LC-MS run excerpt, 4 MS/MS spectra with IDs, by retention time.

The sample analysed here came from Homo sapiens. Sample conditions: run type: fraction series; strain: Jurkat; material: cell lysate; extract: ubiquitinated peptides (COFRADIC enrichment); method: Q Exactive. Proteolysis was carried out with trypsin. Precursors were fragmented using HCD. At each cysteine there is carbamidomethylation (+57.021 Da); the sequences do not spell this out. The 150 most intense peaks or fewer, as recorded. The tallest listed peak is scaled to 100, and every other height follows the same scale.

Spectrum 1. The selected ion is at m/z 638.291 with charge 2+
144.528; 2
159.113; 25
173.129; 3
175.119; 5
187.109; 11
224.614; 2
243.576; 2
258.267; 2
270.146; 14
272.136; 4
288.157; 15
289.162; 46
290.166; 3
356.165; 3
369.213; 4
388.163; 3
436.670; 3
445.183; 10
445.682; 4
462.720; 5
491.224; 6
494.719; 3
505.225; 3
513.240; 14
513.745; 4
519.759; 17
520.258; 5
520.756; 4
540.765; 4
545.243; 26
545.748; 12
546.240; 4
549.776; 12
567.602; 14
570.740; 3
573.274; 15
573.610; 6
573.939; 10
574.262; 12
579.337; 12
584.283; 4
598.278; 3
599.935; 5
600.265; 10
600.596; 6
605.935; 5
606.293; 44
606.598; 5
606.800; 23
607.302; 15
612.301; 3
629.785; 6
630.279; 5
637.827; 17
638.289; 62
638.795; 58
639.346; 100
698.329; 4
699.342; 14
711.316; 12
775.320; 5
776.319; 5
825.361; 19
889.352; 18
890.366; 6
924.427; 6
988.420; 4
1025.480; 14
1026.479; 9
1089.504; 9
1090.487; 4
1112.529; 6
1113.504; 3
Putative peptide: SVTVNHM[+15.9949]SDNR (99%)
Elemental formula: C49H82N18O20S
Bonds covered: 7 of 10
Order not shown by the fragments: S1-V2, H6-M7, S8-D9
Ion assignments:
precursor^2: 638.289
precursor^2 isotope: 638.795
y(2): 289.162
precursor-CH4SO^2: 606.293
y(9)^2: 545.243
a(2): 159.113
precursor-CH4SO^2 isotope: 606.800
y(7)-CH4SO: 825.361
y(7): 889.352
b(3): 288.157
precursor-CH4SO^2 2nd isotope: 607.302
y(9)-CH4SO^2: 513.240
b(3)-H2O: 270.146
y(9)-CH4SO: 1025.480
y(9)^2 isotope: 545.748
y(6)-CH4SO: 711.316
y(5)-CH4SO: 574.262
b(2): 187.109
y(7)^2: 445.183
y(9)-CH4SO isotope: 1026.479
y(8)-CH4SO: 924.427
precursor-NH3^2: 629.785
y(4): 491.224
y(8)-CH4SO^2: 462.720
y(6): 775.320
y(1): 175.119
y(2)-NH3: 272.136
y(9)-CH4SO^2 isotope: 513.745
y(8): 988.420
y(7)^2 isotope: 445.682
b(4)-H2O: 369.213
y(6)^2: 388.163
y(8)^2: 494.719
y(2) isotope: 290.166
y(7)-NH3^2: 436.670
y(6)-CH4SO^2: 356.165

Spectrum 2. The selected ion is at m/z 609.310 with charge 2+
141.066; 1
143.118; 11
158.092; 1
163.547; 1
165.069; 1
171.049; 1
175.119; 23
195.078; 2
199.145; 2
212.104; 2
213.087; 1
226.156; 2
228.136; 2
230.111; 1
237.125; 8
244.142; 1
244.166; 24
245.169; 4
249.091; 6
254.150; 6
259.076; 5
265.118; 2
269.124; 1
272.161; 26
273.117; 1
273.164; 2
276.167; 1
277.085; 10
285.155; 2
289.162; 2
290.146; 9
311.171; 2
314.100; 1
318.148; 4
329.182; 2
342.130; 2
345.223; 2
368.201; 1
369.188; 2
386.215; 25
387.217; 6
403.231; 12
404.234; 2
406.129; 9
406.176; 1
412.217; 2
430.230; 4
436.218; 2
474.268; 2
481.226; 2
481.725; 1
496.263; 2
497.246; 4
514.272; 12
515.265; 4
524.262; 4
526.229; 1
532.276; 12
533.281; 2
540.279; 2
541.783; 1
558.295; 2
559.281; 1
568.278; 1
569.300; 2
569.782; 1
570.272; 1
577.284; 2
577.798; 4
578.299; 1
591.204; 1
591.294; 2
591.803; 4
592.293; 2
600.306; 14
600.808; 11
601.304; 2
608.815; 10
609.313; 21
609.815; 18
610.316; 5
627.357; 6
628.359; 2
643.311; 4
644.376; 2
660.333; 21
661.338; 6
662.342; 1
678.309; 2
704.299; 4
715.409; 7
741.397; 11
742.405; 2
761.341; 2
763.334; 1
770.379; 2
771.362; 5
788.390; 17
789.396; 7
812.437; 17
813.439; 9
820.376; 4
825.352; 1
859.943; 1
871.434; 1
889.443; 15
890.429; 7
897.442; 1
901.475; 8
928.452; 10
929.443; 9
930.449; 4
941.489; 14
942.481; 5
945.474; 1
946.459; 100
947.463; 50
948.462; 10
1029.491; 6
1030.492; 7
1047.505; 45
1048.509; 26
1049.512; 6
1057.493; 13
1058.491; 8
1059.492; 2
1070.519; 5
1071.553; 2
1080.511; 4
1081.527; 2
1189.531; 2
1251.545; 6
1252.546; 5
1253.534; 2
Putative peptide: [+42.0106]-KTGTQQELDR (90%) or K[+42.0106]TGTQQELDR (10%)
Elemental formula: C49H84N16O20
Bonds covered: 9 of 9
Order not shown by the fragments: none
Ion assignments (top candidate):
y(8): 946.459
y(8) isotope: 947.463
y(9): 1047.505
b(2): 272.161
y(9) isotope: 1048.509
a(2): 244.166
y(1): 175.119
precursor^2: 609.313
y(5): 660.333
precursor^2 isotope: 609.815
y(6): 788.390
y(7): 889.443
precursor-H2O^2: 600.306
y(3): 403.231
y(4): 532.276
precursor-H2O^2 isotope: 600.808
a(1): 143.118
y(8) 2nd isotope: 948.462
y(8)-H2O: 928.452
y(2): 290.146
y(6) isotope: 789.396
y(9)-H2O isotope: 1030.492
y(9)-H2O: 1029.491
y(9) 2nd isotope: 1049.512
y(5) isotope: 661.338
b(2)-H2O: 254.150
y(6)-NH3: 771.362
precursor^2 2nd isotope: 610.316
y(5)-NH3: 643.311
b(4): 430.230
a(2) isotope: 245.169
y(9)^2: 524.262
b(4)-H2O: 412.217
b(3): 329.182
y(3) isotope: 404.234
y(4) isotope: 533.281
b(3)-H2O: 311.171
y(6)-H2O: 770.379
b(2) isotope: 273.164
b(5)-H2O: 540.279
y(7)-H2O^2: 436.218
b(5): 558.295
y(1)-NH3: 158.092
y(7)-H2O: 871.434
y(5) 2nd isotope: 662.342
y(2)-NH3: 273.117
Further peaks fit a co-eluting peptide: M[+15.9949]EEANIQPNR [z=2] - b(2) 277.085, y(2) 289.162, y(3) 386.215, b(3) 406.129, y(4) 514.272, y(5) 627.357, y(6) 741.397, y(7) 812.437, y(9) 1070.519

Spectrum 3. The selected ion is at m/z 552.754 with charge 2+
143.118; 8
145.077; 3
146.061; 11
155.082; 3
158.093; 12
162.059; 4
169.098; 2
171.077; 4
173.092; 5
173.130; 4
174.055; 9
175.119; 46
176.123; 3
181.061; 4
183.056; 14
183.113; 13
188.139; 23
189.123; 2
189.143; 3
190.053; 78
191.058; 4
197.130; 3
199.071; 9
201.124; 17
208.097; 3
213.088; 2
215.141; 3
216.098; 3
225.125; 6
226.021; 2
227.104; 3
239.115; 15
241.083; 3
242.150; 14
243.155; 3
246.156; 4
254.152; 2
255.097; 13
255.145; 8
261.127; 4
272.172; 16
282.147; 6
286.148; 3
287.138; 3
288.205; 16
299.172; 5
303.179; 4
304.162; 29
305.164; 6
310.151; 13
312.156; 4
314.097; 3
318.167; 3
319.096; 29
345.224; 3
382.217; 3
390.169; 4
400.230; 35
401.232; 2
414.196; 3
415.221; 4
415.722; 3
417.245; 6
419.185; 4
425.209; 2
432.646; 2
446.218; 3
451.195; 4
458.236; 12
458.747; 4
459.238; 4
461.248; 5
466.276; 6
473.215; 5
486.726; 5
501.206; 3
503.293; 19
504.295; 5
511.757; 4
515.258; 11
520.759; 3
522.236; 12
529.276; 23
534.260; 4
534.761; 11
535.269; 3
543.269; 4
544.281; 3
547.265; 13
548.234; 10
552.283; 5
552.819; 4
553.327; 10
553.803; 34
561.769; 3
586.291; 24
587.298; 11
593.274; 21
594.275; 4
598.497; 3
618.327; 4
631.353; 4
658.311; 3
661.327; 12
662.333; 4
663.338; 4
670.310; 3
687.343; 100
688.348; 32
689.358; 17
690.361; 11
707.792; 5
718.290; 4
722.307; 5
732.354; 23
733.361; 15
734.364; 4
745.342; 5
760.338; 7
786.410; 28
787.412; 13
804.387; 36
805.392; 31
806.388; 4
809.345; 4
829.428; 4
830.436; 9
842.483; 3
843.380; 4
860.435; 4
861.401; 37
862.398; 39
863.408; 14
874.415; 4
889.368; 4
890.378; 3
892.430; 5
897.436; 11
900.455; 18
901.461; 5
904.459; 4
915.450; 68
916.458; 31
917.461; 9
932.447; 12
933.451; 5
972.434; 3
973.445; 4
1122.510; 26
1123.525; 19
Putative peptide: [+42.0106]-M[+15.9949]EVTADQPR (99%)
Elemental formula: C44H73N13O18S
Bonds covered: 8 of 8
Order not shown by the fragments: none
Ion assignments:
y(6): 687.343
b(1): 190.053
y(8): 915.450
y(1): 175.119
y(3): 400.230
y(6) isotope: 688.348
y(8) isotope: 916.458
b(2): 319.096
y(7): 786.410
y(5): 586.291
y(2): 272.172
y(7) isotope: 787.412
b(2)-CH4SO: 255.097
y(1)-NH3: 158.093
y(8)-H2O: 897.436
y(5) isotope: 587.298
y(4): 515.258
y(8) 2nd isotope: 917.461
y(2)-NH3: 255.145
b(1) isotope: 191.058
a(1): 162.059
a(3): 390.169
y(1) isotope: 176.123
y(3)-H2O: 382.217
b(4)-H2O: 501.206
y(6)-NH3: 670.310
y(3) isotope: 401.232

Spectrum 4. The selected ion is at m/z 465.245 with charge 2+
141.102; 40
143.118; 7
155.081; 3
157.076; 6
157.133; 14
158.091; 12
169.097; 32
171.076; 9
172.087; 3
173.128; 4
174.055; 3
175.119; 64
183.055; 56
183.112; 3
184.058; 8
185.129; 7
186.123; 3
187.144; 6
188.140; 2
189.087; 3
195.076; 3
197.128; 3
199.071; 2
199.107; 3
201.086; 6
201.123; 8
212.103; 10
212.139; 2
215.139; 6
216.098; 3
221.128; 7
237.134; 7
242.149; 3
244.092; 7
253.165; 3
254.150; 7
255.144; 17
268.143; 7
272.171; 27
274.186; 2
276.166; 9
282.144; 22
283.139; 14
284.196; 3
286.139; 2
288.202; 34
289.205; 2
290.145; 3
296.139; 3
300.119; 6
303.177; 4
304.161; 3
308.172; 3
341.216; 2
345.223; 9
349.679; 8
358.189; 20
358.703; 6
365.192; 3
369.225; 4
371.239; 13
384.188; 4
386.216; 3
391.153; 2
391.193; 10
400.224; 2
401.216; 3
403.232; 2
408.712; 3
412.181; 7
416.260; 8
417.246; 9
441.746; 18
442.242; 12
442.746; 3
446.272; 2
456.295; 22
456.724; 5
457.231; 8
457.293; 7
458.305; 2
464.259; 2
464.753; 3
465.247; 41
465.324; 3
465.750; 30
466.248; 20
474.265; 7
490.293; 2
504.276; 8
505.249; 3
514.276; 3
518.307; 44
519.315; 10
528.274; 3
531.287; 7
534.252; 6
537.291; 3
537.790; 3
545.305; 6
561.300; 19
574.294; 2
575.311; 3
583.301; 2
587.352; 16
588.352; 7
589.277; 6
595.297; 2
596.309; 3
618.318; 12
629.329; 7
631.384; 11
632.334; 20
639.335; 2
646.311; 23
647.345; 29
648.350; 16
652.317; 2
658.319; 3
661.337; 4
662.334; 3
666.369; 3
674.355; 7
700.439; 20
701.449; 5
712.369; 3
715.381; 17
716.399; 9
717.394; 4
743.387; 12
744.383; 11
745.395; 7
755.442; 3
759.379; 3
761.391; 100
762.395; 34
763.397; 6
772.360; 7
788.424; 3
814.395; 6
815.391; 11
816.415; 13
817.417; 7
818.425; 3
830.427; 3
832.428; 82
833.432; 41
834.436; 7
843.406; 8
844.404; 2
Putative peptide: PANQ[+0.9840]FVPR (99%)
Elemental formula: C42H64N12O12
Bonds covered: 7 of 7
Order not shown by the fragments: none
Ion assignments:
y(6): 761.391
y(7): 832.428
y(1): 175.119
y(4): 518.307
y(7) isotope: 833.432
precursor^2: 465.247
a(2): 141.102
y(6) isotope: 762.395
b(2): 169.097
precursor^2 isotope: 465.750
y(5): 647.345
y(2): 272.171
precursor^2 2nd isotope: 466.248
a(3): 255.144
y(5) isotope: 648.350
b(3): 283.139
y(3): 371.239
y(1)-NH3: 158.091
y(4) isotope: 519.315
y(7) 2nd isotope: 834.436
b(4): 412.181
internal NQ[+0.9840]: 244.092
y(6) 2nd isotope: 763.397
a(4): 384.188
b(6): 658.319
internal NQ[+0.9840]-CO: 216.098
internal VP: 197.128